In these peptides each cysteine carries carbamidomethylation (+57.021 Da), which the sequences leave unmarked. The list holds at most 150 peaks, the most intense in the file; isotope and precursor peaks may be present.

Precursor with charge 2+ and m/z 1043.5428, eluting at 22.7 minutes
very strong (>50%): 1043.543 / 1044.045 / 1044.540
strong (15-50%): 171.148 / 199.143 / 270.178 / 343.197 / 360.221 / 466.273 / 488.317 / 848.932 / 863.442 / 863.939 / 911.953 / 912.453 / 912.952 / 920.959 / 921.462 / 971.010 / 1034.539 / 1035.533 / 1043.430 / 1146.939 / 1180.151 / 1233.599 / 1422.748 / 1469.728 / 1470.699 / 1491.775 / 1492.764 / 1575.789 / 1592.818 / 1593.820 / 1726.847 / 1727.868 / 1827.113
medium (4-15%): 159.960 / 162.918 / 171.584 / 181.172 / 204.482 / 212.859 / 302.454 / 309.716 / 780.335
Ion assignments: a2 at 171.148; b2 at 199.143; b3 at 270.178; y3-NH3 at 343.197; y3 at 360.221; y4 at 488.317; b16-H2O²⁺ at 911.953; b16-H2O²⁺+i at 912.453; b16-H2O²⁺+2i at 912.952; b16²⁺ at 920.959; b16²⁺+i at 921.462; precursor-H2O²⁺ at 1034.539; precursor²⁺ at 1043.543; precursor²⁺+i at 1044.045; precursor²⁺+2i at 1044.540; b13 at 1469.728; y12 at 1491.775; y13-NH3 at 1575.789; y13 at 1592.818; y13+i at 1593.820; b15 at 1726.847
Interpretation: VVASHTAIFREEEEKNVK (90%)
PTMs: none
Molecular formula: C91H148N26O30
Precursor error: -6.9 ppm
Share of listed intensity explained: 64%
Backbone bonds with an ion: 8 of 17
Protein's organism: Flavobacterium johnsoniae
Precursor neutral mass: 2085.071 Da
Order not shown by the fragments: S4-H5, A7-E13, V17-K18

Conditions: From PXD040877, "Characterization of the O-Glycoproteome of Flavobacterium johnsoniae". The sample was taken from Flavobacterium johnsoniae UW101. The sample: strain: UW101; material: soluble fraction; extract: SDS-PAGE gel bands, trypsin digest. Protein cleavage by trypsin. Data were collected on Orbitrap Fusion Lumos.